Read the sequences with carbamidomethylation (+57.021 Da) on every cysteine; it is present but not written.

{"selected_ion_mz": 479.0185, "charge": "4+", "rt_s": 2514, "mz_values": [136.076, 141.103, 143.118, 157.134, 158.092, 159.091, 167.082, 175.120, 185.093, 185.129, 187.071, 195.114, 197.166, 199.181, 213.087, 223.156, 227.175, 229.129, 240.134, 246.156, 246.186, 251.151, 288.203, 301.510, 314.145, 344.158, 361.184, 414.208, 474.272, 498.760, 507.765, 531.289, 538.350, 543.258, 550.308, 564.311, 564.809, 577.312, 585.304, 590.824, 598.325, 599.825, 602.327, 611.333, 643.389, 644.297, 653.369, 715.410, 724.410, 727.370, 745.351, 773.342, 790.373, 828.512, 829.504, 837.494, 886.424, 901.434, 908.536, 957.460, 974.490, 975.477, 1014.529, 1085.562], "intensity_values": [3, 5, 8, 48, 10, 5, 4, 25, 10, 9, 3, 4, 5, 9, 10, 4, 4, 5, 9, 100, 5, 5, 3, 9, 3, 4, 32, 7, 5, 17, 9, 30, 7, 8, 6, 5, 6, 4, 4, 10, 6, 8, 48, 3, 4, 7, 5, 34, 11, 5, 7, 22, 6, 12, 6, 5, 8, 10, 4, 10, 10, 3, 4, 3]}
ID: ALGRAEETEKLIAGIDAR (prob. 0.99)
Modifications: none
Matched intensity: 60%
What each peak is:
* 175.120 = y1+
* 246.156 = y2+
* 361.184 = y3+
* 474.272 = y4+
* 531.289 = y5+
* 602.327 = y6+
* 715.410 = y7+
* 185.129 = b2+
* 598.325 = b6+
* 727.370 = b7+
* 957.460 = b9+
* 1085.562 = b10+
* 599.825 = b11++
* 158.092 = y1-NH3+
* 229.129 = y2-NH3+
* 344.158 = y3-NH3+
* 585.304 = y6-NH3+
* 590.824 = b11-H2O++
* 157.134 = a2+
* 187.071 = int. DA
* 199.181 = int. LI-CO
* 227.175 = int. LI
* 414.208 = int. GRAE

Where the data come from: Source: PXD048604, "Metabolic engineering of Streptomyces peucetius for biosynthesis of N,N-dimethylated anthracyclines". In terms of species, the sample is from Streptomyces peucetius subsp. caesius. The protease here was trypsin. Run on Q Exactive HF, fragmented with HCD.